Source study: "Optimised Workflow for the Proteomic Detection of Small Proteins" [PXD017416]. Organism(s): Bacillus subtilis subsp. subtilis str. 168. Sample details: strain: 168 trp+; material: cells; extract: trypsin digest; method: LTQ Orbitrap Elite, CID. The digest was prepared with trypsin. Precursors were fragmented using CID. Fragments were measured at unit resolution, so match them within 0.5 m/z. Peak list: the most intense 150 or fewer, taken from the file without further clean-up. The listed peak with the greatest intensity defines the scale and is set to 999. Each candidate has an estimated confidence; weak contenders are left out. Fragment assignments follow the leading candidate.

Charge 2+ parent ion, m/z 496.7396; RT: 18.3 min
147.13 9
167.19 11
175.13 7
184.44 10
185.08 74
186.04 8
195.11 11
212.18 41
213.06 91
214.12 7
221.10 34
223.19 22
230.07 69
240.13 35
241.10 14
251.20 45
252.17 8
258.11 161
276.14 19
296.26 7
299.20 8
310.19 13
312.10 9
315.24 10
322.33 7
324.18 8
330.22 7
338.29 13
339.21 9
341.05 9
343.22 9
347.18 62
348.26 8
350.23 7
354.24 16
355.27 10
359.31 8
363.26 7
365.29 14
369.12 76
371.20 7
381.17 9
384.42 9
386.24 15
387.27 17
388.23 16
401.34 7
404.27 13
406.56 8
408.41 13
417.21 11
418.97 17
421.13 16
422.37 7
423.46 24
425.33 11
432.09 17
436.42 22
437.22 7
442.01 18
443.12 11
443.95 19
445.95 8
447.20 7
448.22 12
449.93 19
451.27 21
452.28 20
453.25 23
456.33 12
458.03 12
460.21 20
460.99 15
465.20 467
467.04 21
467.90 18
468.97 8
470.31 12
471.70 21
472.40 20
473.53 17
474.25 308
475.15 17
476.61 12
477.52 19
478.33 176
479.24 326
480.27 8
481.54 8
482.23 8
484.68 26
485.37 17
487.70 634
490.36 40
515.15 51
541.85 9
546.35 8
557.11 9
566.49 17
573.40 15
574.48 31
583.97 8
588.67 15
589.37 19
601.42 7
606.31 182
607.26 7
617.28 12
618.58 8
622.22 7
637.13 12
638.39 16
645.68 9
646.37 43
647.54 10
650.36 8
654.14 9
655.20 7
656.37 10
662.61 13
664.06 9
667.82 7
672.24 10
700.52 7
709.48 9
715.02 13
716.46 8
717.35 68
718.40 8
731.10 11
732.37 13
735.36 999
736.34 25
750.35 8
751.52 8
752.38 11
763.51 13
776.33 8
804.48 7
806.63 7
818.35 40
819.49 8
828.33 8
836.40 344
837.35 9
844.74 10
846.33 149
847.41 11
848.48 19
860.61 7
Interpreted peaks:
347.18	y_3
478.33	y_4
606.31	y_5
735.36	y_6
836.40	y_7
258.11	b_2
515.15	b_4
646.37	b_5
846.33	b_7
240.13	b_2-H2O
369.12	b_3-H2O
230.07	a_2
487.70	precursor-H2O++
607.26	y_5 13C
647.54	b_5 13C
736.34	y_6 13C
837.35	y_7 13C
847.41	b_7 13C
Peptide matches:
* [+57.0215]-VTEQMAEK: 0.85
Calculated monoisotopic mass: 991.4644 Da | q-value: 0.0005 | From protein: Nucleoside diphosphate kinase (ndk, P31103) | Location: 41-48 | Taxon: Bacillus subtilis | Observed mass: 991.465 Da